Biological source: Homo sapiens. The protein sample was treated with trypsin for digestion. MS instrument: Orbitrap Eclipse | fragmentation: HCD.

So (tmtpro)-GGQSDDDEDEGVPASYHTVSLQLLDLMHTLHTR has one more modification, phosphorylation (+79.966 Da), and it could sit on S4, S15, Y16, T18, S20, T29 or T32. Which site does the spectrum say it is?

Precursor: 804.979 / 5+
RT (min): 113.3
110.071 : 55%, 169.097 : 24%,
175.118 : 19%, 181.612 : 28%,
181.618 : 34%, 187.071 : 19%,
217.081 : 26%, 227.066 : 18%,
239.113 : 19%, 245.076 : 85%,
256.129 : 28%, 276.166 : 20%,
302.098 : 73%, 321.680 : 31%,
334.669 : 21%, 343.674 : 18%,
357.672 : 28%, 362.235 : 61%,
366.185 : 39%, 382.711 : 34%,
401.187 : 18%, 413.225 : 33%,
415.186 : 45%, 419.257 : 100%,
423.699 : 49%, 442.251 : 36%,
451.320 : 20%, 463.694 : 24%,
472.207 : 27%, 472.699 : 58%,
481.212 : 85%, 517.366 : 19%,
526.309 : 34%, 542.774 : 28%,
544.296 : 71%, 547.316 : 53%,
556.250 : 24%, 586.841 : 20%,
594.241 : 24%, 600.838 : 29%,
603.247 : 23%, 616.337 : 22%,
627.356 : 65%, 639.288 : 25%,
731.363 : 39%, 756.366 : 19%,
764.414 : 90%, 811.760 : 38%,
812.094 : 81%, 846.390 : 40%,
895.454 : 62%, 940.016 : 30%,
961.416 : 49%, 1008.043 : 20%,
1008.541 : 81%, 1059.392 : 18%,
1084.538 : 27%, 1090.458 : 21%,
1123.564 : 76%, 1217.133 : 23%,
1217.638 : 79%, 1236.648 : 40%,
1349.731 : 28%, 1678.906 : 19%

The ion evidence from y21^3+ at 811.760, b7 at 1059.392 and y21^2+ at 1217.133 matches a modified S4 and not a modification on S15. The modification must be on S4, not on Y16, to fit y21^3+ at 811.760, b7 at 1059.392 and y21^2+ at 1217.133. Looking at y21^3+ at 811.760, y17^2+ at 1008.043 and y21^2+ at 1217.133, the match is with S4, not with T18. Modified at S4: (tmtpro)-GGQS(ph)DDDEDEGVPASYHTVSLQLLDLMHTLHTR.

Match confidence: 99%
Labelled peaks: 175.118 [y1], 276.166 [y2], 413.225 [y3], 526.309 [y4], 627.356 [y5], 764.414 [y6], 382.711 [y6^2+], 895.454 [y7], 1008.541 [y8], 1123.564 [y9], 1236.648 [y10], 1349.731 [y11], 1008.043 [y17^2+], 1217.133 [y21^2+], 811.760 [y21^3+], 362.235 [b1], 419.257 [b2], 547.316 [b3], 1059.392 [b7], 616.337 [b4-H3PO4], 731.363 [b5-H3PO4], 846.390 [b6-H3PO4], 961.416 [b7-H3PO4], 1090.458 [b8-H3PO4], 169.097 [int PA], 187.071 [int EG], 217.081 [int DE-CO], 227.066 [int DE-H2O], 239.113 [int HT], 245.076 [int DE], 256.129 [int PAS], 302.098 [int DEG], 556.250 [int PASYH], 110.071 [immonium H], 812.094 [y21^3+ isotope]